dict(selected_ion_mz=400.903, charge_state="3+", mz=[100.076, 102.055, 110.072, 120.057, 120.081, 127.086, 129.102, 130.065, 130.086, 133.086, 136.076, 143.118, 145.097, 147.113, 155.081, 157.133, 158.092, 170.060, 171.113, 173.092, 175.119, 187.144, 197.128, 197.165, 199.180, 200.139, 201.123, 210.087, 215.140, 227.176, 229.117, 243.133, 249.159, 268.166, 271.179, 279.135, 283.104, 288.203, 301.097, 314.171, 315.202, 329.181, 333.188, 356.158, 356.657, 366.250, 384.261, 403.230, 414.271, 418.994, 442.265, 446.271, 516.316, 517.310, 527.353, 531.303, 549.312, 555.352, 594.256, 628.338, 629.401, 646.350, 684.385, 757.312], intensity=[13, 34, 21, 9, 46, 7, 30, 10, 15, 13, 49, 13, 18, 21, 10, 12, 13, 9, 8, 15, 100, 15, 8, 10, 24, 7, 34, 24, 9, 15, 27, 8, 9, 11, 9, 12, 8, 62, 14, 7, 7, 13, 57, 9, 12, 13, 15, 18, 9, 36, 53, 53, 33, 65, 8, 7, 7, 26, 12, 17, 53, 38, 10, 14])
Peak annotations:
333.188,y3 +SRA
446.271,y4 +L
517.310,y5 +A
646.350,y6 +E
200.139,b2 +KA
329.181,b3 +E
442.265,b4 +L
555.352,b5 +I
684.385,b6 +E
158.092,y3-H2O++
628.338,y6-H2O
414.271,a4
527.353,a5
314.171,int(AEL)
102.055,Imm-E
Top candidate: KAELIEALSRA
Match confidence: confident
Formula: C52H93N15O17
Calculated monoisotopic mass: 1199.6874 Da
Bonds covered: 7 of 10
Neutral mass: 1199.687 Da

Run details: Proteolysis was carried out with trypsin. Note that fragments of known charge are reported as if singly charged.